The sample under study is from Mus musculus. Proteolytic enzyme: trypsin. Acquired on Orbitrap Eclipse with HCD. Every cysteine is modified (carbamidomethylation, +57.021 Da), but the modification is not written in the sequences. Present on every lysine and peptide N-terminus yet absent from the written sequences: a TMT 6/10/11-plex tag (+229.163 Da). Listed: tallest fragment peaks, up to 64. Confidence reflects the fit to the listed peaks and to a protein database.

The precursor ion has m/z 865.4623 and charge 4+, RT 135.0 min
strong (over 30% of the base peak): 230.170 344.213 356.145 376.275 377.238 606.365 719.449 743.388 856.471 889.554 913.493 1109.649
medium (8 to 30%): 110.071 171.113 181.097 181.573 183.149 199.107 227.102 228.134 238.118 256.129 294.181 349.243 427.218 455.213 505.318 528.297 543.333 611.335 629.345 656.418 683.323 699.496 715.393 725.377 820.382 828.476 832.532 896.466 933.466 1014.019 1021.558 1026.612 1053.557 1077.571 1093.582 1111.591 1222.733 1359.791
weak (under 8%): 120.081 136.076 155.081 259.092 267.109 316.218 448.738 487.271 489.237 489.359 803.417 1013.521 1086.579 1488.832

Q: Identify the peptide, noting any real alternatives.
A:
* NPSTNLGPTLEPEEVVEHLM(ox)HGILTEK: 0.99

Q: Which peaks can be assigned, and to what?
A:
  110.071 Imm-H
  155.081 internal GP
  171.113 internal LG
  181.097 internal PT-H2O
  199.107 internal PT
  227.102 internal EP
  228.134 internal NL
  230.170 whole tag
  238.118 internal GPT-H2O
  256.129 internal GPT
  259.092 internal EE
  267.109 internal EH
  316.218 a1
  344.213 b1
  356.145 internal EPE
  376.275 y1
  455.213 internal PEEV
  505.318 y2
  528.297 b3
  606.365 y3
  611.335 b4-H2O
  629.345 b4
  683.323 internal PEEVVE
  715.393 a5
  719.449 y4
  725.377 b5-H2O
  743.388 b5
  828.476 a6
  832.532 y5
  856.471 b6
  889.554 y6
  896.466 b7-NH3
  913.493 b7
  1021.558 y16-CH4SO(2+)
  1026.612 y7
  1053.557 y16(2+)
  1093.582 b9-H2O
  1109.649 y8-CH4SO
  1111.591 b9
  1222.733 y9-CH4SO
  1359.791 y10-CH4SO
  1488.832 y11-CH4SO

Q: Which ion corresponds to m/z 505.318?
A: The ion at m/z 505.318 is y2, corresponding to the last 2 residues (EK), charge 1+.